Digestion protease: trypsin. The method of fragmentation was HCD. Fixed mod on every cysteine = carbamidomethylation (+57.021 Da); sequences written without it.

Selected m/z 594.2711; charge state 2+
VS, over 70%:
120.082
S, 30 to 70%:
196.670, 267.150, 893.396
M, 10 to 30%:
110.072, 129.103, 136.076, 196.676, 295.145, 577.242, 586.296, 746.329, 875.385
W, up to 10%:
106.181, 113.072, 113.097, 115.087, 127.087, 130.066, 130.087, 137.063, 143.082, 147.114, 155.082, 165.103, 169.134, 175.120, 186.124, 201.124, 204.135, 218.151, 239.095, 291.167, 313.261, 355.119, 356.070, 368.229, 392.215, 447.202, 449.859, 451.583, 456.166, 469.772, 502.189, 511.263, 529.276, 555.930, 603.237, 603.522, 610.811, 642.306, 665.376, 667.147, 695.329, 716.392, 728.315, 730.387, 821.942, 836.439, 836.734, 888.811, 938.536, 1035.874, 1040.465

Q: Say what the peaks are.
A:
147.11 y1
204.14 y2
291.17 y3
392.22 y4
529.28 y5
586.30 y6
746.33 y7
893.40 y8
447.20 y8²⁺
1040.47 y9
295.15 b2
129.10 y1-H2O
130.09 y1-NH3
186.12 y2-H2O
511.26 y5-H2O
728.32 y7-H2O
875.39 y8-H2O
267.15 a2
355.12 CGH internal
456.17 CGHT internal
502.19 FCGH internal
110.07 Imm-H
120.08 Imm-F

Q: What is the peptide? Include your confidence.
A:
1. FFFCGHTSGK, high, 99%